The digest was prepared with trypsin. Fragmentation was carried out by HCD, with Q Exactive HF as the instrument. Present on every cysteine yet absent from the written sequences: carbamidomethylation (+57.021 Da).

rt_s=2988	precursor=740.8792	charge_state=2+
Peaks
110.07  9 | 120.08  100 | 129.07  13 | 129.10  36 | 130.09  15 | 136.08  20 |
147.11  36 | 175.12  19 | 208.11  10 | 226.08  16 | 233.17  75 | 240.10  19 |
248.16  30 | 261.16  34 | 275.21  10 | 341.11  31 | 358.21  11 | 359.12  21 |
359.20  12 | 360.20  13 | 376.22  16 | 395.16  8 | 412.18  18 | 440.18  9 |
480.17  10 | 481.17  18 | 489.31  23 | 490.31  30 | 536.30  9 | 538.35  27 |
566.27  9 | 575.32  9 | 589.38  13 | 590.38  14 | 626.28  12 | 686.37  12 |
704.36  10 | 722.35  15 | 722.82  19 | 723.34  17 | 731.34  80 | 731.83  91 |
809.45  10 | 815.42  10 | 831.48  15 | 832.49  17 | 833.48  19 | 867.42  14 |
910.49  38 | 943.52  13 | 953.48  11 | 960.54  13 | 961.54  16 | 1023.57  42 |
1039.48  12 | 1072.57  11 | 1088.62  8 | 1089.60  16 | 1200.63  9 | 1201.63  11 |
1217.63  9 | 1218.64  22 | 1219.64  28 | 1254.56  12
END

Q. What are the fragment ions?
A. 147.11 is y1 +K; 275.21 is y2 +K; 809.45 is y6; 910.49 is y7 +T; 1023.57 is y8 +L; 359.12 is b3 +END; 129.10 is y1-H2O; 130.09 is y1-NH3; 226.08 is b2-H2O; 341.11 is b3-H2O; 440.18 is b4-H2O; 136.08 is imm. Y

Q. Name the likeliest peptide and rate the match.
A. ENDVLTEEYIKK (high)

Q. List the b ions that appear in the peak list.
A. b3.